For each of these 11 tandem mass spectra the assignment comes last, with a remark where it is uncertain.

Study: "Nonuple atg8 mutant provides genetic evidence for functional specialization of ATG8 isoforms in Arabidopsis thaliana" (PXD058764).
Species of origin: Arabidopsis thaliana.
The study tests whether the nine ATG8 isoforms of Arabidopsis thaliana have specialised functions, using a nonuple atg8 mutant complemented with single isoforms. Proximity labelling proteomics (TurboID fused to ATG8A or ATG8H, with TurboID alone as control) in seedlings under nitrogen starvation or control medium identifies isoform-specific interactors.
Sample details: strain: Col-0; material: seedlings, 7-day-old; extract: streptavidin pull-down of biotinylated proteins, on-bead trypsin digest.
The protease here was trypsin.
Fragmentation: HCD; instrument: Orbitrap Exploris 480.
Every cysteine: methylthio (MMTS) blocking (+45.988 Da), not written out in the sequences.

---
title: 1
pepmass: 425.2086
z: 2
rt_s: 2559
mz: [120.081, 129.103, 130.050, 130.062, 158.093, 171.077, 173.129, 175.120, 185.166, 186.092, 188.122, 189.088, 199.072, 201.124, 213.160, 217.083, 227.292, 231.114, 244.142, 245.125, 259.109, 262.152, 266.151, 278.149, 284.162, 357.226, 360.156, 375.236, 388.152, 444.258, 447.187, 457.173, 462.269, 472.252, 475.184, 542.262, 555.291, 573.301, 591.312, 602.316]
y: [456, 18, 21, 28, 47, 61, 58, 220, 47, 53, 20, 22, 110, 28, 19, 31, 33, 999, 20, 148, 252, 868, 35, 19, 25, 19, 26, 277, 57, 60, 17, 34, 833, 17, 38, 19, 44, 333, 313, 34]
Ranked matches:
* EFE[Dehydrated]SISR (65%)
* E[Dehydrated]FESISR (20%)
* other (15%)
Peak labels, taking the likeliest candidate:
ion	m/z
y1	175.120
y2	262.152
y3	375.236
y4	462.269
y5	573.301
b3	388.152
b4	475.184
y1-NH3	158.093
y2-H2O	244.142
y2-NH3	245.125
y3-H2O	357.226
y4-H2O	444.258
y5-H2O	555.291
y5-H2O 2+	278.149
b2-H2O	259.109
b4-H2O	457.173
a3	360.156
a4	447.187
internal E[Dehydrated]S-CO	171.077
internal SI-CO	173.129
internal E[Dehydrated]S	199.072
internal SI	201.124
immonium F	120.081

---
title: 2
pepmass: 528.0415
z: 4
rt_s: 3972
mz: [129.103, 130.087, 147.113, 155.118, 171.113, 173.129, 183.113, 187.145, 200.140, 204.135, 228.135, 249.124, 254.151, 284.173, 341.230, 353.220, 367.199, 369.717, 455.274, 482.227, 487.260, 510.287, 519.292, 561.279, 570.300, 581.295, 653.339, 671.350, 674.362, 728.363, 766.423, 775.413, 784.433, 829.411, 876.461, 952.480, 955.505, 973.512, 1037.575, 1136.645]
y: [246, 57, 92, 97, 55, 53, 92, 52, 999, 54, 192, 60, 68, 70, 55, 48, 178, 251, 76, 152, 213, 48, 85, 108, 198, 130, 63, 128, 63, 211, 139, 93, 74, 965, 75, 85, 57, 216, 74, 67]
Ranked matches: unassigned

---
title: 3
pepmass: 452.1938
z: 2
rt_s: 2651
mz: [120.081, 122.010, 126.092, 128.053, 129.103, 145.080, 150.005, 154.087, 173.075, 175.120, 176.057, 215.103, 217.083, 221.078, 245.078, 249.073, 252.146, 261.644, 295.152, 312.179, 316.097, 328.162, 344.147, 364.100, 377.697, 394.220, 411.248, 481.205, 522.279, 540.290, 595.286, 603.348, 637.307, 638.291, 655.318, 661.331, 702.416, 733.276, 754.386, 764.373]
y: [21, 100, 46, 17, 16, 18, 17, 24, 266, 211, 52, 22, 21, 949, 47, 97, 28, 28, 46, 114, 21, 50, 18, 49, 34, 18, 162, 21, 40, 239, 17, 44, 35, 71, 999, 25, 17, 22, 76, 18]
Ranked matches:
* CVDEVHR (99%)
Modified residues: only the fixed ones; Peptide ends: one end was not made by the enzyme
Peak labels:
ion	m/z
y1	175.120
y2	312.179
y3	411.248
y4	540.290
y5	655.318
y5 2+	328.162
y6	754.386
y6 2+	377.697
b2	249.073
b3	364.100
y2-NH3	295.152
y3-NH3	394.220
y4-H2O	522.279
y4-H2O 2+	261.644
y5-H2O	637.307
y5-NH3	638.291
a1	122.010
a2	221.078
internal VD	215.103
internal DE-CO	217.083
internal DE	245.078
internal VDE	344.147
internal DEVH	481.205

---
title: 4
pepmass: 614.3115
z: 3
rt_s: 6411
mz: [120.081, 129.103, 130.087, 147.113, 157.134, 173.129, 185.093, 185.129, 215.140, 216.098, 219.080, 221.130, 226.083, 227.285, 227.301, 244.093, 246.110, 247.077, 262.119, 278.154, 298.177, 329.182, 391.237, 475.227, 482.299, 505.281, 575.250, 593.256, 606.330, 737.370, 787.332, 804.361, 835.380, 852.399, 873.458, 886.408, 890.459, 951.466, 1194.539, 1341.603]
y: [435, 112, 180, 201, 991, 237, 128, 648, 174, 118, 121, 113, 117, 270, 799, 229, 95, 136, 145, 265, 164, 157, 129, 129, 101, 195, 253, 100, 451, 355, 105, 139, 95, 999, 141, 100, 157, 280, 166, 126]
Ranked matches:
* ALLTTFNEVDMTNLMK (99%)
Modified residues: none; Peptide ends: one end was not made by the enzyme
Peak labels:
ion	m/z
y1	147.113
y2	278.154
y3	391.237
y4	505.281
y5	606.330
y6	737.370
y7	852.399
y8	951.466
b2	185.129
b8	890.459
y1-H2O	129.103
y1-NH3	130.087
b5-H2O	482.299
a2	157.134
internal LT	215.140
internal TN	216.098
internal DM-CO	219.080
internal NE-H2O	226.083
internal NE	244.093
internal DM	247.077
internal FN	262.119
internal TNL	329.182
immonium F	120.081

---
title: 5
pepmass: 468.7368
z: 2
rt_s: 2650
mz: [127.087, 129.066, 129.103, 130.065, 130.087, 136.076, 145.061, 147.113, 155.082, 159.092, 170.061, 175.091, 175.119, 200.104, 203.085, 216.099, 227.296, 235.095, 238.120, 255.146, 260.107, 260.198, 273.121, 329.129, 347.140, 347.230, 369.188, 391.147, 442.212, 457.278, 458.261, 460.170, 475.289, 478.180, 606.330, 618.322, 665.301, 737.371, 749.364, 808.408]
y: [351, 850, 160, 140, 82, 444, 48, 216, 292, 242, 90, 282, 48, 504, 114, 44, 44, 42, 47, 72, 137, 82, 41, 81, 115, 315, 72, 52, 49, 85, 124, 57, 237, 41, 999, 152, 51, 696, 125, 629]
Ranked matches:
* GAAMMQSLK (99%)
Modified residues: none
Peak labels:
ion	m/z
y1	147.113
y2	260.198
y3	347.230
y4	475.289
y5	606.330
y6	737.371
y6 2+	369.188
y7	808.408
b2	129.066
b3	200.104
y1-H2O	129.103
y1-NH3	130.087
y4-H2O	457.278
y4-NH3	458.261
internal AM-CO	175.091
internal AM	203.085
internal QS	216.099
internal MQ	260.107
internal MQS-H2O	329.129
internal MQS	347.140
internal MMQ	391.147
internal MMQS	478.180

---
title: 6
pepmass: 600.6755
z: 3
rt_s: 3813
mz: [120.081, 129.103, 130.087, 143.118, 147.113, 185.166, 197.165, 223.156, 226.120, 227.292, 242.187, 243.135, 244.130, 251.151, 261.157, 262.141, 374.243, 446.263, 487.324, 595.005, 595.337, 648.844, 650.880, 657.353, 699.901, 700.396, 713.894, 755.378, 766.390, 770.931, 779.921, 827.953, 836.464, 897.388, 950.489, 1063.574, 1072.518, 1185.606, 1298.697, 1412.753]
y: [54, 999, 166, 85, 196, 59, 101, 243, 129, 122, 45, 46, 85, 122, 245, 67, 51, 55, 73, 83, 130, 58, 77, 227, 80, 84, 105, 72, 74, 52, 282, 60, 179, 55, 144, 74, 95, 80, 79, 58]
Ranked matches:
* KIEELSK[Methyl]VQEDLLNK (40%)
* KIEELSKVQED[Methyl]LLNK (30%)
* KIEELSKVQE[Methyl]DLLNK (15%)
* other (15%)
Peak labels, taking the likeliest candidate:
ion	m/z
y1	147.113
y2	261.157
y3	374.243
y4	487.324
y11 2+	650.880
y13 2+	779.921
y14 2+	836.464
b2	242.187
b6	700.396
b11 2+	657.353
b12 2+	713.894
y1-H2O	129.103
y1-NH3	130.087
y2-NH3	244.130
y14-NH3 2+	827.953
b11-NH3 2+	648.844
precursor-NH3 3+	595.005
internal IE	243.135
precursor-NH3 3+ isotope	595.337

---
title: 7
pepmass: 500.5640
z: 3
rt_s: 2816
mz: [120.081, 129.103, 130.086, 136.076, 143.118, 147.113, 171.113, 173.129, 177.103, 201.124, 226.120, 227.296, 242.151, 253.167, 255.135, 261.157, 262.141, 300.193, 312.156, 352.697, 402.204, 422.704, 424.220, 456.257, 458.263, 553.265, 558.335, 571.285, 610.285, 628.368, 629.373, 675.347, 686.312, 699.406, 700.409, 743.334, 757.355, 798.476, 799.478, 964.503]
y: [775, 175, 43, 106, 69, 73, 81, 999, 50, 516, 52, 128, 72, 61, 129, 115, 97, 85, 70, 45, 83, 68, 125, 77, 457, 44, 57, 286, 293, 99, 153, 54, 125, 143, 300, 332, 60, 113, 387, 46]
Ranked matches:
* IRADDN[Deamidated]GFGEYNK (90%)
Modified residues: deamidation on N6
Peak labels:
ion	m/z
y1	147.113
y2	261.157
y3	424.220
y4	553.265
y5	610.285
y6	757.355
b4	456.257
b5	571.285
b6	686.312
b7	743.334
y1-H2O	129.103
y1-NH3	130.086
b2-NH3	253.167
immonium F	120.081
immonium Y	136.076

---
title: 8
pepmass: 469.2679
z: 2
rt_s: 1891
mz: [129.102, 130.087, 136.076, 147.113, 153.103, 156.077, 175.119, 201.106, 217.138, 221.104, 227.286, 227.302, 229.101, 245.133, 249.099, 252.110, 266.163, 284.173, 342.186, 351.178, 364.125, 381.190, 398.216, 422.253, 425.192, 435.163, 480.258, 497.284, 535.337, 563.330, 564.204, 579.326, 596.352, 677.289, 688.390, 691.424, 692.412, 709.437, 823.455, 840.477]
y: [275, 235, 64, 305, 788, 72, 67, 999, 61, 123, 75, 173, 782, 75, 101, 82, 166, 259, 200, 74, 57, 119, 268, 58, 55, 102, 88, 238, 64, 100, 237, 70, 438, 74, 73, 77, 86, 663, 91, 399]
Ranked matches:
* PMIVVNHK (99%)
Modified residues: none
Peak labels:
ion	m/z
y1	147.113
y2	284.173
y3	398.216
y4	497.284
y5	596.352
y6	709.437
y7	840.477
b2	229.101
b3	342.186
y1-H2O	129.102
y1-NH3	130.087
y2-H2O	266.163
y3-NH3	381.190
y4-NH3	480.258
y5-NH3	579.326
y6-NH3	692.412
y7-NH3	823.455
a2	201.106
internal MI-CO	217.138
internal MI	245.133
internal NH	252.110
internal VNH	351.178

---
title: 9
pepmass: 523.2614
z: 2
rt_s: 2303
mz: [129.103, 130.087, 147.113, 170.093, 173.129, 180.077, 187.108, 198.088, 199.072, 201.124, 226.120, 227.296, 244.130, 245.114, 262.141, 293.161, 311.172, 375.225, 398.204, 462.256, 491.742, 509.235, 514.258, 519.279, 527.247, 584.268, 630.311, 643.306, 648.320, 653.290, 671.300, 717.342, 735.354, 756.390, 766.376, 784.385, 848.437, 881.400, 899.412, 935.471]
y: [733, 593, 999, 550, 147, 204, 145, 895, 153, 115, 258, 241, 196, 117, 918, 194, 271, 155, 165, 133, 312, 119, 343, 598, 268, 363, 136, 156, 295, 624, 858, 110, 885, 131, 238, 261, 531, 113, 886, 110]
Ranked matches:
* QS[Dehydrated]LSEGSLDK (75%)
* other (25%)
Peak labels:
ion	m/z
y1	147.113
y2	262.141
y3	375.225
y4	462.256
y5	519.279
y6	648.320
y7	735.354
y8	848.437
b2	198.088
b3	311.172
b4	398.204
b5	527.247
b6	584.268
b7	671.300
b8	784.385
b9	899.412
y1-H2O	129.103
y1-NH3	130.087
y2-H2O	244.130
y2-NH3	245.114
y6-H2O	630.311
y7-H2O	717.342
b2-H2O	180.077
b3-H2O	293.161
b5-H2O	509.235
b7-H2O	653.290
b8-H2O	766.376
b9-H2O	881.400
a2	170.093
a7	643.306
a8	756.390
precursor-H2O 2+	514.258
internal LS-CO	173.129
internal LS	201.124

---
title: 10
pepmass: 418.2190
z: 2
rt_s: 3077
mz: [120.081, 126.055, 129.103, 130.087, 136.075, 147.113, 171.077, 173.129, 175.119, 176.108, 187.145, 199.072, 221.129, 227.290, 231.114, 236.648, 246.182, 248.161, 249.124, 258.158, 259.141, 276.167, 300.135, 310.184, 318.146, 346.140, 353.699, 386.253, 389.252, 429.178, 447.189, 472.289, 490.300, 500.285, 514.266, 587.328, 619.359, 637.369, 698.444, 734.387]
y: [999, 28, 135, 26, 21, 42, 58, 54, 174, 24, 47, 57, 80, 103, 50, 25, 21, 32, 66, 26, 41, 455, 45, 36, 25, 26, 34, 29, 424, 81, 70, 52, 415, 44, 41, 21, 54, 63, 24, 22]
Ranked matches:
* [Glu->pyro-Glu]-ESFTLTR (65%)
* other (35%)
Peak labels:
ion	m/z
y1	175.119
y2	276.167
y3	389.252
y4	490.300
y5	637.369
b2	199.072
b3	346.140
b4	447.189
y2-H2O	258.158
y2-NH3	259.141
y4-H2O	472.289
y4-H2O 2+	236.648
y5-H2O	619.359
y5-H2O 2+	310.184
y6-H2O 2+	353.699
b4-H2O	429.178
a2	171.077
a3	318.146
internal FT-CO	221.129
internal FT-H2O	231.114
internal FT	249.124
immonium F	120.081

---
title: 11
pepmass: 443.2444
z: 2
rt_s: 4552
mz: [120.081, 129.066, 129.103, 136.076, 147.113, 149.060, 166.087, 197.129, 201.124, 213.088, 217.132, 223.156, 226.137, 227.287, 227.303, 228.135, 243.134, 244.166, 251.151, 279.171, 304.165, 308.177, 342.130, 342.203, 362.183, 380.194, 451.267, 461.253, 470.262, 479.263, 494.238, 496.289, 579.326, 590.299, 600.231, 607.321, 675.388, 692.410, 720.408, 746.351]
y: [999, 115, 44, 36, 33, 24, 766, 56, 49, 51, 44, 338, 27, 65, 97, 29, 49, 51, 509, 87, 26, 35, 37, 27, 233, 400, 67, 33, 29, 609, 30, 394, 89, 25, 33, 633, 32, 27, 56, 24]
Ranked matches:
* HIEVQIF (95%)
Modified residues: none; Peptide ends: one end was not made by the enzyme
Peak labels:
ion	m/z
y1	166.087
y2	279.171
b2	251.151
b3	380.194
b4	479.263
b5	607.321
b5 2+	304.165
b6	720.408
b3-H2O	362.183
b4-H2O	461.253
b5-NH3	590.299
a2	223.156
a4	451.267
a5	579.326
a6	692.410
internal VQ	228.135
internal IE	243.134
internal IEV	342.203
internal IEVQ	470.262
immonium F	120.081